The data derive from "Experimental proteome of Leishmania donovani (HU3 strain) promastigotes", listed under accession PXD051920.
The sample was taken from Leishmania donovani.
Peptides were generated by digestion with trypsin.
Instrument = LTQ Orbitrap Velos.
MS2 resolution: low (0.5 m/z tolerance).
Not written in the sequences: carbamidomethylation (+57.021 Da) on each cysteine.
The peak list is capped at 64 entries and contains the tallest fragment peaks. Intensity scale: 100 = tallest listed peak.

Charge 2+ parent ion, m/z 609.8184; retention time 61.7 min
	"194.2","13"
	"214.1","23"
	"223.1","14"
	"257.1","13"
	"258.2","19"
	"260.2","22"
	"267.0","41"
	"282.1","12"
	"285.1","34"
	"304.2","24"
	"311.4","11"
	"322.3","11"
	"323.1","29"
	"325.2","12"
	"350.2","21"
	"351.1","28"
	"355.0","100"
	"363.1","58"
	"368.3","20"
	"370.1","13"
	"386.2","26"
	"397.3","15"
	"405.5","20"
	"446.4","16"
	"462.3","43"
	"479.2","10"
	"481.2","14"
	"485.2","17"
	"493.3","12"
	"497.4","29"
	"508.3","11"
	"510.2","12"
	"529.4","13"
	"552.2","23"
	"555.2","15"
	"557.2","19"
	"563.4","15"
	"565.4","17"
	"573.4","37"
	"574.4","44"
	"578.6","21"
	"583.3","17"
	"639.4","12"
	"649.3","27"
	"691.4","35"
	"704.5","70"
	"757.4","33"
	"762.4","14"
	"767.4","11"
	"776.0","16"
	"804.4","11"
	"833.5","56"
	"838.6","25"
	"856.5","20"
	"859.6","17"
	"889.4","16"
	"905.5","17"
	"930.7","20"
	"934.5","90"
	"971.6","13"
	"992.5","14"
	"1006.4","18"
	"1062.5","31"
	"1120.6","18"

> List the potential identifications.
  VGGATELEVSEK | near certain

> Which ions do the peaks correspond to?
{"214.1": "b3", "257.1": "a4", "258.2": "y2-H2O", "285.1": "b4", "363.1": "y3", "368.3": "b5-H2O", "386.2": "b5", "462.3": "y4", "497.4": "b6-H2O", "573.4": "y5-H2O", "704.5": "y6", "757.4": "b8", "833.5": "y7", "856.5": "b9", "934.5": "y8", "1062.5": "y10"}